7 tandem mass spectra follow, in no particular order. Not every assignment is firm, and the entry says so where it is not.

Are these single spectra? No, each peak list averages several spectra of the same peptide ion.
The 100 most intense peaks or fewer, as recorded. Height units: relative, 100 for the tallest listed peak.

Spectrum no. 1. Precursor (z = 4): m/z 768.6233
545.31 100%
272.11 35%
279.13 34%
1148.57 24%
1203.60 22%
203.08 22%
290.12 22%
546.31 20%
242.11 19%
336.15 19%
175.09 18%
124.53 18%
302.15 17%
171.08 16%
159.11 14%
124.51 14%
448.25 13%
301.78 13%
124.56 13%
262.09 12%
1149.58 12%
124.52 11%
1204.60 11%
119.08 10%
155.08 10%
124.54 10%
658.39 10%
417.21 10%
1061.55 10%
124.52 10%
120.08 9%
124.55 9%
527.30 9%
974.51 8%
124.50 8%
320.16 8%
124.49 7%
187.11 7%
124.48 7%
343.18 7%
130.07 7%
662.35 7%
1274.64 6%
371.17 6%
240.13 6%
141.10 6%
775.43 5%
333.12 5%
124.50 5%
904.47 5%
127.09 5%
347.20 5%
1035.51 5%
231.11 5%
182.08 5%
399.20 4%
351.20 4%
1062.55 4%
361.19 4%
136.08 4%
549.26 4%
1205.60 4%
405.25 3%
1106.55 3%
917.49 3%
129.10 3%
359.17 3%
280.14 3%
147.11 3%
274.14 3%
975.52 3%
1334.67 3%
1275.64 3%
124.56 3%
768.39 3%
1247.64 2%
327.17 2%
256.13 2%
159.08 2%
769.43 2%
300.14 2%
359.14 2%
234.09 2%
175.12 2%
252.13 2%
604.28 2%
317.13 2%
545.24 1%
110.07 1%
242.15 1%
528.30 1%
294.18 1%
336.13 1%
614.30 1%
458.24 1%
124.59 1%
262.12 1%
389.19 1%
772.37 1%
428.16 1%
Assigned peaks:
120.08  immonium F
175.12  y_1
347.20  y_3
549.26  y_5
662.35  y_6
775.43  y_7
904.47  y_8
1035.51  y_9
1106.55  y_10
1203.60  y_11
1204.60  y_11 iso1
1205.60  y_11 iso2
1274.64  y_12
1275.64  y_12 iso1
Best match: MNRALLFGAMM[Oxidation]GARTC[Carbamidomethyl]APAMEIISDTAR 40%; else MNRALLFGAM[Oxidation]MGARTC[Carbamidomethyl]APAMEIISDTAR 35%; else M[Oxidation]NRALLFGAMMGARTC[Carbamidomethyl]APAMEIISDTAR 15%
Localization is not certain.
Organism: Escherichia coli

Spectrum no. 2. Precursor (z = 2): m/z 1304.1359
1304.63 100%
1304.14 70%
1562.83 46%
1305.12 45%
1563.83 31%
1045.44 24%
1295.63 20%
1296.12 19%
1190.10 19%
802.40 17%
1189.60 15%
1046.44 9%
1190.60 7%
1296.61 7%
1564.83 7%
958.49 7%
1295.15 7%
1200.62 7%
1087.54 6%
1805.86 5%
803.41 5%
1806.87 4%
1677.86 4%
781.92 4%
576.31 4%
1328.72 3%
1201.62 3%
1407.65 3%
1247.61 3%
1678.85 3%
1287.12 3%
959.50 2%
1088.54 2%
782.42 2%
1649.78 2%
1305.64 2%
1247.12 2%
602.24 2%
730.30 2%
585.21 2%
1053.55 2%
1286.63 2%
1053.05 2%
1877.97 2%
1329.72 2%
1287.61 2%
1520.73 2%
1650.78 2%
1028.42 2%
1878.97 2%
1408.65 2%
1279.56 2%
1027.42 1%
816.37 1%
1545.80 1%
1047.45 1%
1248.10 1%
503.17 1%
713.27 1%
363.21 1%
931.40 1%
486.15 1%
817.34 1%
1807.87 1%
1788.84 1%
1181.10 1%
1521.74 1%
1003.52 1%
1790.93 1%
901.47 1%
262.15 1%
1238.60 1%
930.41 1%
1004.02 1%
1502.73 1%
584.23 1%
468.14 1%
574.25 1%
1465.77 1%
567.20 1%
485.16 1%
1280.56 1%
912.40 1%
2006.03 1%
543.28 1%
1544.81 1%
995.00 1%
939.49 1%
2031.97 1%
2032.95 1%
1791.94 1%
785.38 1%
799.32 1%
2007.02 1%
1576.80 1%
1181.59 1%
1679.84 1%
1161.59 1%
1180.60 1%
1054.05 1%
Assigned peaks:
262.15  y_2
363.21  int(PHK)
485.16  b_5-H2O
486.15  b_5-NH3
503.17  b_5
574.25  a_6
576.31  y_5
584.23  b_6-H2O
585.21  b_6-NH3
602.24  b_6
713.27  b_7-NH3
730.30  b_7
781.92  y_14 2+
782.42  y_14 2+ iso1
785.38  y_7-NH3
799.32  b_8-H2O
802.40  y_7
803.41  y_7 iso1
817.34  b_8
901.47  y_8
912.40  b_9-H2O
930.41  b_9
931.40  b_9 iso1
939.49  y_17 2+
958.49  y_9
959.50  y_9 iso1
995.00  y_18-NH3 2+
1003.52  y_18 2+
1004.02  y_18 2+ iso1
1027.42  b_10-H2O
1028.42  b_10-NH3
1045.44  b_10
1046.44  b_10 iso1
1047.45  b_10 iso2
1053.05  y_19 2+
1053.55  y_19 2+ iso1
1054.05  y_19 2+ iso2
1087.54  y_10
1088.54  y_10 iso1
1180.60  y_22-H2O 2+
1181.10  y_22-H2O 2+ iso1
1181.59  y_22-H2O 2+ iso2
1189.60  y_22 2+
1190.10  y_22 2+ iso1
1190.60  y_22 2+ iso2
1200.62  y_11
1201.62  y_11 iso1
1238.60  y_23-NH3 2+
1247.12  y_23 2+
1247.61  y_23 2+ iso1
1248.10  y_23 2+ iso2
1279.56  b_12
1280.56  b_12 iso1
1295.63  precursor-NH3 2+
1296.12  precursor-NH3 2+ iso1
1296.61  precursor-NH3 2+ iso2
1304.14  precursor 2+
1304.63  precursor 2+ iso1
1305.12  precursor 2+ iso2
1305.64  precursor 2+ iso3
1328.72  y_12
1329.72  y_12 iso1
1407.65  b_13
1408.65  b_13 iso1
1465.77  y_13
1502.73  b_14-H2O
1520.73  b_14
1521.74  b_14 iso1
1544.81  y_14-H2O
1545.80  y_14-NH3
1562.83  y_14
1563.83  y_14 iso1
1564.83  y_14 iso2
1649.78  b_15
1650.78  b_15 iso1
1677.86  y_15
1678.85  y_15 iso1
1679.84  y_15 iso2
1788.84  b_17-NH3
1790.93  y_16
1791.94  y_16 iso1
1805.86  b_17
1806.87  b_17 iso1
1807.87  b_17 iso2
1877.97  y_17
1878.97  y_17 iso1
2006.03  y_18
2007.02  y_18 iso1
2031.97  b_19
2032.95  b_19 iso1
Best match: NN[Deamidated]GSEVQSLDPHKIEGVPESNISR 95%
Cleavages seen: 17 of 23; Organism: Escherichia coli

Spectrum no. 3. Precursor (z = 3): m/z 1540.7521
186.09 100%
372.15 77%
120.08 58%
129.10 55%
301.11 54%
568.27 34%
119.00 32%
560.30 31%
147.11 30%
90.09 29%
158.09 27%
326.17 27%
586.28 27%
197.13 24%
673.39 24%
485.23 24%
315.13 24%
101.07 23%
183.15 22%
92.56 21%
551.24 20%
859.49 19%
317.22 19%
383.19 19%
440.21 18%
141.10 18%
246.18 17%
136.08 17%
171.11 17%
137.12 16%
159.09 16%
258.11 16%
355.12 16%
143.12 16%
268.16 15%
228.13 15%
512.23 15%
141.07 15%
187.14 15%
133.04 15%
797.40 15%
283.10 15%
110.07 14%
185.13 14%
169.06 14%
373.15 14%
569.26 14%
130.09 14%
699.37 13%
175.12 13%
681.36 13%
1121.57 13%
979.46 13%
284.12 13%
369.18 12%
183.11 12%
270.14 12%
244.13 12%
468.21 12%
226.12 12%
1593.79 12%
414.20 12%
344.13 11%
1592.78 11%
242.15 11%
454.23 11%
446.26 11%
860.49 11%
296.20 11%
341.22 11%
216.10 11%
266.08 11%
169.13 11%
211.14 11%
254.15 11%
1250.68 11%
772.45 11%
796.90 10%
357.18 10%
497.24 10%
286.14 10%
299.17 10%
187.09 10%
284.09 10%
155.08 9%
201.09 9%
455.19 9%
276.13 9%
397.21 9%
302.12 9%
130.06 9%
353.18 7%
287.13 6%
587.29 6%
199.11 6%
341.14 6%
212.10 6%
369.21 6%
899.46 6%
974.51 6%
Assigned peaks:
101.07  immonium Q
120.08  immonium F
129.10  y_1-H2O
130.09  y_1-NH3
133.04  immonium C(cam)
143.12  int(AV-CO)
147.11  y_1
158.09  a_2
169.06  b_2-NH3
171.11  int(AV)
183.15  int(PI-CO)
185.13  int(AL)
186.09  b_2
187.09  b_2 iso1
201.09  int(EA)
211.14  int(PI)
228.13  int(LN)
242.15  int(LQ)
244.13  int(DK)
246.18  y_2
258.11  int(ADA)
283.10  b_3-H2O
284.09  b_3-NH3
301.11  b_3
302.12  b_3 iso1
315.13  int(NEA)
317.22  y_3
326.17  int(PID)
344.13  int(PMD)
355.12  b_4-NH3
357.18  int(LNE)
372.15  b_4
373.15  b_4 iso1
397.21  int(PIDA)
414.20  int(NEAV)
446.26  y_4
468.21  b_5-NH3
485.23  b_5
512.23  int(PIDAD)
560.30  y_5
568.27  b_6-H2O
569.26  b_6-NH3
586.28  b_6
587.29  b_6 iso1
673.39  y_6
681.36  b_7-H2O
699.37  b_7
772.45  y_7
796.90  y_14 2+
797.40  y_14 2+ iso1
859.49  y_8
860.49  y_8 iso1
974.51  y_9
1121.57  y_10
1592.78  y_14
1593.79  y_14 iso1
Best match: NADALTLQAPAQRVTLELSGC[Carbamidomethyl]PIDADGFCPMDKFDSVLNEAVK 90%
Cleavages seen: 17 of 42; Organism: Escherichia coli

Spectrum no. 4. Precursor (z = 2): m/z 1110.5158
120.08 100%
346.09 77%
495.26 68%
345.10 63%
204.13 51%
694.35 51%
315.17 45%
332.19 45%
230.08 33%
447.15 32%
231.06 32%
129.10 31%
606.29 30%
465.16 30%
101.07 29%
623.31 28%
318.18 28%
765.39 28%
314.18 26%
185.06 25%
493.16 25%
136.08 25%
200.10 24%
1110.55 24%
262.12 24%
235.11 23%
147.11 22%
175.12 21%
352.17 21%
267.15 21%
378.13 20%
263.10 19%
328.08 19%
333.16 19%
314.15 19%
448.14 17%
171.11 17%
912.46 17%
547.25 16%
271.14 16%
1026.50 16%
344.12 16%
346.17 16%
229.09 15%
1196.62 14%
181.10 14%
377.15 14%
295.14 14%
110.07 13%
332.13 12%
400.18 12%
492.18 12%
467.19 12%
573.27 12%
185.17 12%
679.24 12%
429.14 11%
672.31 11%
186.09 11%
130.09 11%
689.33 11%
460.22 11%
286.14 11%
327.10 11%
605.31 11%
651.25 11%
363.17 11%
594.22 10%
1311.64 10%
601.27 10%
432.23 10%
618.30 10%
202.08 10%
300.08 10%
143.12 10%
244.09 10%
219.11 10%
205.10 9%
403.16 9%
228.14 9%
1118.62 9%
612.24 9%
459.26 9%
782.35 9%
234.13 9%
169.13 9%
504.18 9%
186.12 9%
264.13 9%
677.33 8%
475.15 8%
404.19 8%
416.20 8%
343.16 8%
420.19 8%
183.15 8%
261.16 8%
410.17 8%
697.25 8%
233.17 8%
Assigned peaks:
101.07  immonium Q
120.08  immonium F
129.10  y_1-H2O
130.09  y_1-NH3
136.08  immonium Y
147.11  y_1
186.12  y_2-H2O
204.13  y_2
231.06  b_2
271.14  int(AAQ)
286.14  int(DGL)
314.18  y_3-H2O
315.17  y_3-NH3
318.18  int(FGL)
328.08  b_3-H2O
332.19  y_3
333.16  int(NFA)
346.09  b_3
352.17  int(FFG)
363.17  int(AQY)
378.13  int(N[Deamidated]DF)
400.18  int(DGLN)
404.19  int(NFAA)
410.17  int(DFF)
420.19  int(QYQ)
432.23  int(GLNF)
465.16  a_4
467.19  int(DFFG)
475.15  b_4-H2O
493.16  b_4
495.26  y_4
606.29  y_5-NH3
623.31  y_5
677.33  y_6-NH3
679.24  b_6-H2O
694.35  y_6
697.25  b_6
765.39  y_7
912.46  y_8
1026.50  y_9
1196.62  y_11
1311.64  y_12
Best match: N[Deamidated]N[Deamidated]DFFGLVDGLNFAAQYQGK 99%
Cleavages seen: 15 of 19; Organism: Escherichia coli

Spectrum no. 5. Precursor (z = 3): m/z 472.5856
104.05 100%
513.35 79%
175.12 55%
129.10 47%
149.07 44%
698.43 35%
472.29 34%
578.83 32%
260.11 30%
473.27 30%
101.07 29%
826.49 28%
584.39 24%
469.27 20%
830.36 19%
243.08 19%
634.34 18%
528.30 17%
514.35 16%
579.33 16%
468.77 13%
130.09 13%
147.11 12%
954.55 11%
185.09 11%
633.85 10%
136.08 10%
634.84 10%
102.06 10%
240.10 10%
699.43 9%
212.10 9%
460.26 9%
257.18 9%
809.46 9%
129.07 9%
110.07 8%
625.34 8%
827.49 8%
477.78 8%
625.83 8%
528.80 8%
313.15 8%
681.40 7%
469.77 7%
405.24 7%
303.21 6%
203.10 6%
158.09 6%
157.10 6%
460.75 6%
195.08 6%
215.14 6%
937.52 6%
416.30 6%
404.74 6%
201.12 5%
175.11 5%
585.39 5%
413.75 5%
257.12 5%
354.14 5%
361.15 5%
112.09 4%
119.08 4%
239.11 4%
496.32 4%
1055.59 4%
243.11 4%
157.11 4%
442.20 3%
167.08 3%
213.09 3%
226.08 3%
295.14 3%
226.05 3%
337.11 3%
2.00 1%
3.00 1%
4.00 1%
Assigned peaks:
101.07  immonium Q
104.05  immonium M
112.09  immonium R-NH3
157.11  y_1-H2O
158.09  y_1-NH3
175.11  int(TT-CO)
175.12  y_1
185.09  int(TT-H2O)
203.10  int(TT)
243.08  b_2-NH3
243.11  int(QN)
257.12  int(QQ)
257.18  y_4 2+
260.11  b_2
303.21  y_2
361.15  b_3
405.24  y_7-NH3 2+
413.75  y_7 2+
416.30  y_3
469.27  y_8-NH3 2+
469.77  y_8-NH3 2+ iso1
477.78  y_8 2+
496.32  y_4-NH3
513.35  y_4
514.35  y_4 iso1
528.30  y_9 2+
528.80  y_9 2+ iso1
578.83  y_10 2+
579.33  y_10 2+ iso1
584.39  y_5
585.39  y_5 iso1
633.85  y_11-H2O 2+
634.34  y_11-NH3 2+
634.84  y_11-NH3 2+ iso1
681.40  y_6-NH3
698.43  y_6
699.43  y_6 iso1
809.46  y_7-NH3
826.49  y_7
827.49  y_7 iso1
937.52  y_8-NH3
954.55  y_8
1055.59  y_9
Best match: MQTTQQNAPLKR 99%
Cleavages seen: 10 of 11; Organism: Escherichia coli

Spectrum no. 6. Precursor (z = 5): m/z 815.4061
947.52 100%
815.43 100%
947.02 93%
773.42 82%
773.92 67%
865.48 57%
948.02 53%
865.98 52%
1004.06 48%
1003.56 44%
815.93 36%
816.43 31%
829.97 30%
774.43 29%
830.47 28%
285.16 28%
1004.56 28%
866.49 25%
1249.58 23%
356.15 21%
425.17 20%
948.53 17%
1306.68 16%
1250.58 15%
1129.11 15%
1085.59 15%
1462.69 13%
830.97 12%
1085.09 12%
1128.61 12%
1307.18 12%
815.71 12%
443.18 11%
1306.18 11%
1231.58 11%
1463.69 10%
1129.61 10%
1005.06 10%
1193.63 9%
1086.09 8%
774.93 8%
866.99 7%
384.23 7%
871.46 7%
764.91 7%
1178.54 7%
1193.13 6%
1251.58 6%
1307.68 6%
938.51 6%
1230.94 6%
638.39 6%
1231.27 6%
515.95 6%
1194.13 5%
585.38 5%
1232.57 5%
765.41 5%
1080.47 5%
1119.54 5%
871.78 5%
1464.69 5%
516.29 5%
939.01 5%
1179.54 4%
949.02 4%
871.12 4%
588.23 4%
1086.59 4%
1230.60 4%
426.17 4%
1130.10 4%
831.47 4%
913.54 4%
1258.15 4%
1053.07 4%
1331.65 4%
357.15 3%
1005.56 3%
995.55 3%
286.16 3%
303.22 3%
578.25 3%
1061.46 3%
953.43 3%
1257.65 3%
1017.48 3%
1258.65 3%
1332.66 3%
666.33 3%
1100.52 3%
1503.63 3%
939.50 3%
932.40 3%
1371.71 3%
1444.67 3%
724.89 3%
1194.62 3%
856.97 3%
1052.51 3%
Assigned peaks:
285.16  b_3
286.16  b_3 iso1
356.15  int(PEE)
357.15  int(PEE) iso1
384.23  b_4
443.18  int(PEES)
515.95  y_12 3+
516.29  y_12 3+ iso1
638.39  y_5
666.33  b_12 2+
724.89  y_11 2+
764.91  y_12-NH3 2+
765.41  y_12-NH3 2+ iso1
773.42  y_12 2+
773.92  y_12 2+ iso1
774.43  y_12 2+ iso2
774.93  y_12 2+ iso3
829.97  y_13 2+
830.47  y_13 2+ iso1
830.97  y_13 2+ iso2
831.47  y_13 2+ iso3
856.97  y_14-NH3 2+
865.48  y_14 2+
865.98  y_14 2+ iso1
866.49  y_14 2+ iso2
866.99  y_14 2+ iso3
871.12  y_21 3+
871.46  y_21 3+ iso1
871.78  y_21 3+ iso2
938.51  y_15-NH3 2+
939.01  y_15-NH3 2+ iso1
939.50  y_15-NH3 2+ iso2
947.02  y_15 2+
947.52  y_15 2+ iso1
948.02  y_15 2+ iso2
948.53  y_15 2+ iso3
1003.56  y_16 2+
1004.06  y_16 2+ iso1
1004.56  y_16 2+ iso2
1005.06  y_16 2+ iso3
1085.09  y_17 2+
1085.59  y_17 2+ iso1
1086.09  y_17 2+ iso2
1086.59  y_17 2+ iso3
1128.61  y_18 2+
1129.11  y_18 2+ iso1
1129.61  y_18 2+ iso2
1130.10  y_18 2+ iso3
1193.13  y_19 2+
1193.63  y_19 2+ iso1
1194.13  y_19 2+ iso2
1194.62  y_19 2+ iso3
1230.60  b_11
1257.65  y_20 2+
1258.15  y_20 2+ iso1
1258.65  y_20 2+ iso2
1306.18  y_21 2+
1306.68  y_21 2+ iso1
1307.18  y_21 2+ iso2
1307.68  y_21 2+ iso3
1331.65  b_12
1332.66  b_12 iso1
1371.71  y_22 2+
1444.67  b_13-H2O
1462.69  b_13
1463.69  b_13 iso1
1464.69  b_13 iso2
Best match: NVAVFDTAFHQTMPEESYLYALPYNLYKEHGIRR 90%
Cleavages seen: 16 of 33; Organism: Escherichia coli

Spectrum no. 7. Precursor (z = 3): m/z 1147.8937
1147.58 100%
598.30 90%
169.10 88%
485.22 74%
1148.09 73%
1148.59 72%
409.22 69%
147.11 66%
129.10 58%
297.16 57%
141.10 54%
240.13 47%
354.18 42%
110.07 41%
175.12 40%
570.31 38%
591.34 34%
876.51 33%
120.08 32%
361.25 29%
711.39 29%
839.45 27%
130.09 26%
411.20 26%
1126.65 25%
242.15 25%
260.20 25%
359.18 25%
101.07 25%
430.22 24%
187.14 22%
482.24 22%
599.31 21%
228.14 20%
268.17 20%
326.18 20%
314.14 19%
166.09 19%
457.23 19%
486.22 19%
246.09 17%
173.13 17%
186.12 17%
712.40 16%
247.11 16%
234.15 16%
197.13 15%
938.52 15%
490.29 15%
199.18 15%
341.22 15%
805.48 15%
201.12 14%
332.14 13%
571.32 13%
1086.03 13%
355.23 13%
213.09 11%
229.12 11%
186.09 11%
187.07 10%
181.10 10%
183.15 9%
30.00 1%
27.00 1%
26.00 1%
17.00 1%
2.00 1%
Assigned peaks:
101.07  immonium Q
110.07  immonium H
120.08  immonium F
129.10  y_1-H2O
130.09  y_1-NH3
141.10  a_2
147.11  y_1
169.10  b_2
186.09  int(AGG)
187.07  int(N[Deamidated]A)
228.14  int(QV)
240.13  b_3
242.15  int(LQ)
246.09  int(GGM)
247.11  int(VM[Oxidation])
260.20  y_2
297.16  b_4
326.18  a_5
332.14  int(TET)
341.22  int(LQV)
354.18  b_5
355.23  int(LLQ)
359.18  int(GGML)
361.25  y_3
457.23  a_6
485.22  b_6
486.22  b_6 iso1
490.29  y_4
570.31  a_7
571.32  a_7 iso1
591.34  y_5
598.30  b_7
599.31  b_7 iso1
711.39  b_8
712.40  b_8 iso1
805.48  y_7
839.45  b_9
876.51  y_8
938.52  b_10
1086.03  y_19-H2O 2+
1126.65  y_10
Best match: PAAGGMLLQVM[Oxidation]PAQN[Deamidated]AQQDDFDHLATLTETIK 98%
Cleavages seen: 17 of 31; Organism: Escherichia coli

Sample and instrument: The sample is from Escherichia coli. These are HCD spectra.